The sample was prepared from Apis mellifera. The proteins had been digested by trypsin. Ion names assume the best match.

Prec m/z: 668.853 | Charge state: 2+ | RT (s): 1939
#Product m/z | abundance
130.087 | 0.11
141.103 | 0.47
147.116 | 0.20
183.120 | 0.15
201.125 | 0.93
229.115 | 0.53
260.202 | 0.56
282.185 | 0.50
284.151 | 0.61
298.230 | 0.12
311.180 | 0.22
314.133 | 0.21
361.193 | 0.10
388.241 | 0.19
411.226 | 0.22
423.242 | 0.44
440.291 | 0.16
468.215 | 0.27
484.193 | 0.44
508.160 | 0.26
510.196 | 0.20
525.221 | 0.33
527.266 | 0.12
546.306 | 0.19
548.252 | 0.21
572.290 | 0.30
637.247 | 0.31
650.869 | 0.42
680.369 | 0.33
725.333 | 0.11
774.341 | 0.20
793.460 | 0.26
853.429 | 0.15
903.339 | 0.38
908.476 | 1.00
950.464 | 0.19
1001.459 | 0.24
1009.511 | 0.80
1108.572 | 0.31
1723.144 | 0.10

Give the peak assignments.
147.116: y1 +K
260.202: y2 +L
680.369: y5 +EQY
793.460: y6 +L
908.476: y7 +D
1009.511: y8 +T
1108.572: y9 +V
229.115: b2 +DL
130.087: y1-NH3
546.306: y9-NH3(2+)
411.226: b4-H2O
201.125: a2

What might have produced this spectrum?
DLVTDLEQYLK (firm)

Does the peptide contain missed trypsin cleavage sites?
No, none.

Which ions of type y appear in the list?
y1, y2, y5, y6, y7, y8 and y9.

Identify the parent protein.
Succinate dehydrogenase [ubiquinone] iron-sulfur subunit, mitochondrial (LOC551917, A0A7M7L1A5), residues 178 to 188.